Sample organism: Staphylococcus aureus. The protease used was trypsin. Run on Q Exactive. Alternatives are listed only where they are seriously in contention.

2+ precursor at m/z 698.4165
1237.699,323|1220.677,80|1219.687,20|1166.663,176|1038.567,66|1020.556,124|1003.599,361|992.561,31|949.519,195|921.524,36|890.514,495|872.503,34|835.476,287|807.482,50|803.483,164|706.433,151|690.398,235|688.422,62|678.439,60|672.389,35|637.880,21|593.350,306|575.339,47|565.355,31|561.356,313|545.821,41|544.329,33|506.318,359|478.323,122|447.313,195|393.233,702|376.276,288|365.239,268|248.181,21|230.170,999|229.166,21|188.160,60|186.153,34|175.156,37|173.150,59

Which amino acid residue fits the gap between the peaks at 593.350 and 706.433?
A gap of 113.083 fits leucine or isoleucine (L/I), residue mass 113.084.

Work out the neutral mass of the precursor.
Neutral mass = 2 × (m/z − 1.00728) = 1394.818 Da.

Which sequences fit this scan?
1. (tmt)-YISLENAK(tmt) (confident)

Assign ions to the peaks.
cleaved tag 230.17
a1 365.24
y1 376.28
b1 393.23
y2 447.31
a2 478.32
b2 506.32
y3-NH3 544.33
y3 561.36
a3 565.36
b3-H2O 575.34
b3 593.35
y4-H2O 672.39
a4 678.44
b4-H2O 688.42
y4 690.40
b4 706.43
y5 803.48
a5 807.48
b5 835.48
y6-H2O 872.50
y6 890.51
a6 921.52
b6 949.52
a7 992.56
y7 1003.60
b7 1020.56